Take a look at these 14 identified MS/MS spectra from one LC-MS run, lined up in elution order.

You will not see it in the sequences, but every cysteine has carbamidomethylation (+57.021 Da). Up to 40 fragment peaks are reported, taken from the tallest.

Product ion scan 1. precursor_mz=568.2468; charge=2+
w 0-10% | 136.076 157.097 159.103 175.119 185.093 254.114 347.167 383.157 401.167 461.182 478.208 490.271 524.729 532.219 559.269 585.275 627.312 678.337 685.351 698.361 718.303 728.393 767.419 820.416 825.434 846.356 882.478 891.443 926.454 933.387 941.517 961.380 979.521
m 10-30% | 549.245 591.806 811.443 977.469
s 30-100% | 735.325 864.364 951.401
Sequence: SPSEWAMGDR
Est. probability: 99%
Molecular formula: C47H70N14O17S
Bonds covered: 8 of 9
Source protein: L-dopachrome isomerase (BN1205_083780, A0A0F7V470)
Taxon: Toxoplasma gondii
Measured neutral mass: 1134.479 Da
Stretches of unproven order: G8-D9
Fragment ions: 175.119 = y1, 347.167 = y3, 478.208 = y4, 549.245 = y5, 735.325 = y6, 864.364 = y7, 951.401 = y8, 524.729 = y9(2+), 185.093 = b2, 401.167 = b4, 961.380 = b9, 461.182 = y4-17, 532.219 = y5-17, 718.303 = y6-17, 933.387 = y8-18, 254.114 = b3-18, 383.157 = b4-18, 157.097 = a2
Probable co-eluting peptide: GVPALITHDGR/2 at m/z 568.32, with 585.275 = y5, 698.361 = y6, 811.443 = y7, 882.478 = y8

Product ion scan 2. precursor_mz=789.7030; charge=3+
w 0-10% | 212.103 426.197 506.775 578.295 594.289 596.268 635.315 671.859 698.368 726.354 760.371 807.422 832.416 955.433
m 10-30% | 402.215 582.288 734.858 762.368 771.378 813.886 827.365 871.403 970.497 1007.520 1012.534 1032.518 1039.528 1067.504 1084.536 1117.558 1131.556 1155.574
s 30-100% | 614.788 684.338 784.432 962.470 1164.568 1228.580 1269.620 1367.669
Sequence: EDAPNVDASTPDANWPRPGETK
Est. probability: 90%
Molecular formula: C100H151N29O38
Bonds covered: 8 of 21
Source protein: Nuclear transport factor 2 (Ntf2) domain-containing protein (BN1205_103690, B9PP21)
Taxon: Toxoplasma gondii
Measured neutral mass: 2366.087 Da
Stretches of unproven order: E1-V6, A8-S9, P11-D12, P16-K22
Fragment ions: 784.432 = y7, 970.497 = y8, 1084.536 = y9, 1155.574 = y10, 578.295 = y10(2+), 1367.669 = y12, 684.338 = y12(2+), 734.858 = y13(2+), 813.886 = y15(2+), 871.403 = y16(2+), 1067.504 = y9-17, 726.354 = y13-17(2+), 426.197 = int(PNVD)

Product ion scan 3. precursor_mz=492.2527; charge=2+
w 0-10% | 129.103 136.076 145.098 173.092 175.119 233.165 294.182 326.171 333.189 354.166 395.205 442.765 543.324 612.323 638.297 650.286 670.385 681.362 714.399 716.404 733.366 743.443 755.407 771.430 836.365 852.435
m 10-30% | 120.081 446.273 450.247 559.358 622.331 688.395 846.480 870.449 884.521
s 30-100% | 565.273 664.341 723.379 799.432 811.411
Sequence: TAFVDFQR
Est. probability: 99%
Molecular formula: C45H66N12O13
Bonds covered: 5 of 7
Source protein: DNA replication licensing factor MCM2 (BN1205_030920, A0A125YWU4)
Taxon: Toxoplasma gondii
Measured neutral mass: 982.491 Da
Stretches of unproven order: T1-A2, F6-Q7
Fragment ions: 175.119 = y1, 450.247 = y3, 565.273 = y4, 664.341 = y5, 811.411 = y6, 173.092 = b2, 145.098 = a2, 120.081 = immonium F

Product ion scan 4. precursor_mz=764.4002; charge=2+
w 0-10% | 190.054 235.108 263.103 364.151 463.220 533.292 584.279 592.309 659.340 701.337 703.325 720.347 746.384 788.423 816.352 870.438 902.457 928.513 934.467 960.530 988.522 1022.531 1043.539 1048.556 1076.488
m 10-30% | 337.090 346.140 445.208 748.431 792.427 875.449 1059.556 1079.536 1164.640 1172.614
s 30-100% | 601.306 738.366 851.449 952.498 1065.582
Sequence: DFTVITIHPGQGSR
Est. probability: 99%
Molecular formula: C67H106N20O21
Bonds covered: 7 of 13
Source protein: 5'-nucleotidase, C-terminal domain-containing protein (BN1205_091970, B9QKB4)
Taxon: Toxoplasma gondii
Measured neutral mass: 1526.786 Da
Stretches of unproven order: D1-F2, P9-R14
Fragment ions: 601.306 = y6, 738.366 = y7, 851.449 = y8, 952.498 = y9, 1065.582 = y10, 533.292 = y10(2+), 1164.640 = y11, 263.103 = b2, 364.151 = b3, 463.220 = b4, 584.279 = y6-17, 1048.556 = y10-17, 346.140 = b3-18, 445.208 = b4-18, 659.340 = b6-18, 235.108 = a2

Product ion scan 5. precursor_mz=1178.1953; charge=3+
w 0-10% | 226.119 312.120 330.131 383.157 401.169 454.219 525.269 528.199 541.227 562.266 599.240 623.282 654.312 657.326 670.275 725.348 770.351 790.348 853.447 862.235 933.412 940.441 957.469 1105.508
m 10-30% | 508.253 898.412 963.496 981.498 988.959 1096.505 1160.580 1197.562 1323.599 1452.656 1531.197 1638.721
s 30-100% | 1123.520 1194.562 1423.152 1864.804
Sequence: EEAAASEPQVEAEAKQPEGEEEAPQQFDFGER
Est. probability: 90%
Molecular formula: C149H222N40O60
Bonds covered: 15 of 31
Source protein: Putative eukaryotic initiation factor-2 beta (BN1205_061840, B9PW77)
Taxon: Toxoplasma gondii
Measured neutral mass: 3531.564 Da
Stretches of unproven order: E1-A3, S6-E7, P8-E13, A14-Q16, P17-E18, G19-E20, P24-Q25, F29-R32
Fragment ions: 508.253 = y4, 623.282 = y5, 770.351 = y6, 898.412 = y7, 1123.520 = y9, 562.266 = y9(2+), 1194.562 = y10, 1323.599 = y11, 1452.656 = y12, 1638.721 = y14, 1864.804 = y16, 1096.505 = y19(2+), 1423.152 = y25(2+), 1531.197 = y27(2+), 330.131 = b3, 401.169 = b4, 1105.508 = b21(2+), 312.120 = b3-18, 383.157 = b4-18, 541.227 = b6-18, 670.275 = b7-18, 226.119 = int(PQ), 525.269 = int(PQVEA), 654.312 = int(PQVEAE)

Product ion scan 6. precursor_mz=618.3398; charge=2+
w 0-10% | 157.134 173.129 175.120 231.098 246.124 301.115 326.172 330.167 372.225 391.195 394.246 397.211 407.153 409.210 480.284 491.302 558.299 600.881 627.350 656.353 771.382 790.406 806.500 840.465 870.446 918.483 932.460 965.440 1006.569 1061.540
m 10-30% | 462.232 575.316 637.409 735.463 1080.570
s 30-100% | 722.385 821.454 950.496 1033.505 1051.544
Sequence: ALTEVFIASER
Est. probability: 99%
Molecular formula: C55H90N14O18
Bonds covered: 8 of 10
Source protein: RING-type E3 ubiquitin transferase (BN1205_079755, V5BD48)
Taxon: Toxoplasma gondii
Measured neutral mass: 1234.665 Da
Stretches of unproven order: A1-L2, S9-E10
Fragment ions: 175.120 = y1, 391.195 = y3, 462.232 = y4, 575.316 = y5, 722.385 = y6, 821.454 = y7, 950.496 = y8, 1051.544 = y9, 397.211 = b4-18, 157.134 = a2, 231.098 = int(TE), 330.167 = int(TEV)

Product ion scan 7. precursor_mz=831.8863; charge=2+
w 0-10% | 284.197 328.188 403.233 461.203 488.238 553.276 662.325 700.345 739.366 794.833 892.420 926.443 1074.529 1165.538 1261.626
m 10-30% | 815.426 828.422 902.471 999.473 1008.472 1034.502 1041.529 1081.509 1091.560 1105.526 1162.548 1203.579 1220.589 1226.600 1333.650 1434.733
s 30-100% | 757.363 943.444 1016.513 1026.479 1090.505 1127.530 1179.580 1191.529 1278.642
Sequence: LGDSVTM(+15.99)WGFYSQR
Est. probability: 90%
Molecular formula: C74H107N19O23S
Bonds covered: 5 of 13
Measured neutral mass: 1661.758 Da
Stretches of unproven order: L1-V5, T6-M7, Y11-R14
Fragment ions: 553.276 = y4, 700.345 = y5, 757.363 = y6, 943.444 = y7, 1191.529 = y9, 1026.479 = y8-64, 1127.530 = y9-64, 1226.600 = y10-64

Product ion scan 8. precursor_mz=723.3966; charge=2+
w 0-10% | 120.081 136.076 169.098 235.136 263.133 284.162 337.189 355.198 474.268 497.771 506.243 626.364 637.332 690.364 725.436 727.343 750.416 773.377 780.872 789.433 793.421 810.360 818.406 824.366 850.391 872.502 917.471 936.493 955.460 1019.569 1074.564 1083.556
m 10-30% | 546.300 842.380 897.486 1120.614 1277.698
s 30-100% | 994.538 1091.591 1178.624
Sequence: APVSPPFLYGLER
Est. probability: 99%
Molecular formula: C69H104N16O18
Bonds covered: 8 of 12
Source protein: Protein kinase (BN1205_058800, V4Z6L1)
Taxon: Toxoplasma gondii
Measured neutral mass: 1444.779 Da
Stretches of unproven order: A1-P2, G10-R13
Fragment ions: 474.268 = y4, 637.332 = y5, 750.416 = y6, 897.486 = y7, 994.538 = y8, 497.771 = y8(2+), 1091.591 = y9, 546.300 = y9(2+), 1178.624 = y10, 1277.698 = y11, 169.098 = b2, 355.198 = b4, 1074.564 = y9-17, 337.189 = b4-18, 284.162 = int(PVS), 120.081 = immonium F, 136.076 = immonium Y

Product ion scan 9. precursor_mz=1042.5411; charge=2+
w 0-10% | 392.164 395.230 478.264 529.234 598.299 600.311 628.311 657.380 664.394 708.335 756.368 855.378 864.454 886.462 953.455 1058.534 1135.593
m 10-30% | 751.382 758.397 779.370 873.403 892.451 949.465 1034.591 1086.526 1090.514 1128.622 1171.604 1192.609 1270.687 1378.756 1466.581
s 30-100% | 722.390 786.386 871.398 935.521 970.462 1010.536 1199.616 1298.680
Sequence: GPSSEALHIGHLVPFM(+15.99)FTK
Est. probability: 90%
Molecular formula: C96H146N24O26S
Bonds covered: 8 of 18
Measured neutral mass: 2083.068 Da
Stretches of unproven order: G1-A6, L7-H8, P14-M16, F17-K19
Fragment ions: 395.230 = y3, 786.386 = y6, 1135.593 = y9, 1192.609 = y10, 529.234 = b6, 779.370 = b8, 892.451 = b9, 949.465 = b10, 1086.526 = b11, 1199.616 = b12, 600.311 = b12(2+), 1298.680 = b13, 478.264 = y4-64, 722.390 = y6-64, 1128.622 = y10-64, 1378.756 = y12-64, 864.454 = a9, 1058.534 = a11, 1270.687 = a13, 1010.536 = prec-64(2+), 392.164 = int(PFM(+15.99))

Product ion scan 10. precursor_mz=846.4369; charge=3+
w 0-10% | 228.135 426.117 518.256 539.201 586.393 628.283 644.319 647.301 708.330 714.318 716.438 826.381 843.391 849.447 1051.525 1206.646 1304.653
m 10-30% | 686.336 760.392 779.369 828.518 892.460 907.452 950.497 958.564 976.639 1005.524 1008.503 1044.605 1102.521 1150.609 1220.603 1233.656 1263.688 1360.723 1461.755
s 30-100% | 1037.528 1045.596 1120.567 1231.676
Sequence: DAEALHAALLDLPAQTFLEGADAGK
Est. probability: 90%
Molecular formula: C112H177N29O38
Bonds covered: 11 of 24
Source protein: Vps53 family, N-terminal protein (BN1205_054050, B9QHL6)
Taxon: Toxoplasma gondii
Measured neutral mass: 2536.289 Da
Stretches of unproven order: D1-A7, P13-Q15, G20-K25
Fragment ions: 518.256 = y6, 647.301 = y7, 760.392 = y8, 907.452 = y9, 1008.503 = y10, 1304.653 = y13, 708.330 = b7, 779.369 = b8, 892.460 = b9, 1005.524 = b10, 1120.567 = b11, 1233.656 = b12, 644.319 = y13-17(2+)

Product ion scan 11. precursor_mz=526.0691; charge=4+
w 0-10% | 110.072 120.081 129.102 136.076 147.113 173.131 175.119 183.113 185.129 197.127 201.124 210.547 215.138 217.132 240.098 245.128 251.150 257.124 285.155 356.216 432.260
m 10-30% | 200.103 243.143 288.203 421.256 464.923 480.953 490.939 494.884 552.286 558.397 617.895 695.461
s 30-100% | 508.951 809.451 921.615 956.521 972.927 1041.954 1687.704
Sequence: AQLQQQVAALEILHAVLKK
Est. probability: 90%
Molecular formula: C95H165N27O26
Bonds covered: 6 of 18
Source protein: Importin-alpha re-exporter, putative (BN1205_056990, A0A125YW03)
Taxon: Toxoplasma gondii
Measured neutral mass: 2100.247 Da
Stretches of unproven order: A1-Q2, L3-A8, A9-E11, A15-K18
Fragment ions: 147.113 = y1, 558.397 = y5, 695.461 = y6, 921.615 = y8, 617.895 = y11(2+), 200.103 = b2, 129.102 = y1-18, 552.286 = b5-17, 110.072 = immonium H

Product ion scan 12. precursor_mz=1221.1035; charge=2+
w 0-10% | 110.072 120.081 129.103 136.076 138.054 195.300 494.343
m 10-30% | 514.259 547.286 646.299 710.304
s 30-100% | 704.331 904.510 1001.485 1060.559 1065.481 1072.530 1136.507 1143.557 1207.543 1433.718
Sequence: AGLYAAMACVLLAAGGAGLTGEM(+15.99)EK
Est. probability: 90%
Molecular formula: C104H173N27O34S3
Bonds covered: 6 of 24
Source protein: Anonymous antigen-1 (TGVEG_312630, A0A125YHE8)
Taxon: Toxoplasma gondii
Measured neutral mass: 2440.192 Da
Stretches of unproven order: A1-A6, M7-L12, G16-L19, T20-K25
Fragment ions: 710.304 = y6, 1065.481 = y11, 1136.507 = y12, 1207.543 = y13, 547.286 = b6, 1433.718 = b15, 129.103 = y1-18, 646.299 = y6-64, 1001.485 = y11-64, 1143.557 = y13-64, 136.076 = immonium Y

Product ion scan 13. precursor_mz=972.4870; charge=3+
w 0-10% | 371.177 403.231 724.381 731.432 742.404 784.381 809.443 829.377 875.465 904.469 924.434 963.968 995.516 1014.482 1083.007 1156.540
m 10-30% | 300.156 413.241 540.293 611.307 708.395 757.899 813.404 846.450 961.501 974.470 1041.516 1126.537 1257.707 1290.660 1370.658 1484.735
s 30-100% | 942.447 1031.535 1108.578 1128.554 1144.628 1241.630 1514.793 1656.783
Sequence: ADILISELLGSFGDNELSVECLHGAQK
Est. probability: 99%
Molecular formula: C126H203N33O44S
Bonds covered: 13 of 26
Source protein: Histone arginine methyltransferase PRMT5 (BN1205_030240, B9QN11)
Taxon: Toxoplasma gondii
Measured neutral mass: 2914.439 Da
Stretches of unproven order: A1-I3, I5-E7, L8-F12, G13-D14, C21-L22, G24-K27
Fragment ions: 403.231 = y4, 540.293 = y5, 813.404 = y7, 942.447 = y8, 1041.516 = y9, 1128.554 = y10, 1241.630 = y11, 1370.658 = y12, 1484.735 = y13, 1656.783 = y15, 300.156 = b3, 413.241 = b4, 742.404 = b7, 924.434 = y8-18, 724.381 = b7-18

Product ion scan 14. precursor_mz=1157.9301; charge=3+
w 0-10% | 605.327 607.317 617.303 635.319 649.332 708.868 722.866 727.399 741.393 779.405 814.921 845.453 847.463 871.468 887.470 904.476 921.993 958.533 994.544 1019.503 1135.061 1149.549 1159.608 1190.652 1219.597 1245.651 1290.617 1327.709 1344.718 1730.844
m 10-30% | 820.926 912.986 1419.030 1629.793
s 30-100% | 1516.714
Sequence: ALPESHPLLAESVHFLTIPEAAEDALDSTIER
Est. probability: 90%
Molecular formula: C154H243N39O52
Bonds covered: 14 of 31
Measured neutral mass: 3470.768 Da
Stretches of unproven order: A1-H6, P7-L8, A10-S12, P19-E20, A21-E23, A25-D27, S28-R32
Fragment ions: 605.327 = y5, 904.476 = y8, 1019.503 = y9, 1290.617 = y12, 1516.714 = y14, 1629.793 = y15, 1730.844 = y16, 635.319 = b6, 845.453 = b8, 958.533 = b9, 1245.651 = b12, 1344.718 = b13, 741.393 = b14(2+), 814.921 = b15(2+), 871.468 = b16(2+), 921.993 = b17(2+), 617.303 = b6-18, 912.986 = b17-18(2+), 607.317 = a6

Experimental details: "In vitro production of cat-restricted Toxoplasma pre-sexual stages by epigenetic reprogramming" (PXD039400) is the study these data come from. The study covers Homo sapiens and Toxoplasma gondii RH. Sample conditions: strain: RH AP2XII-1 mAID / AP2XI-2 mAID; material: infected human foreskin fibroblast cells; genotype: AP2XII-1 and AP2XI-2 conditional double knockdown (auxin-inducible degron); treatment: indole-3-acetic acid (AP2 depletion); time: 48 h; medium: DMEM with 10% fetal bovine serum. Proteins were cut into peptides with trypsin. The instrument was Q Exactive HF.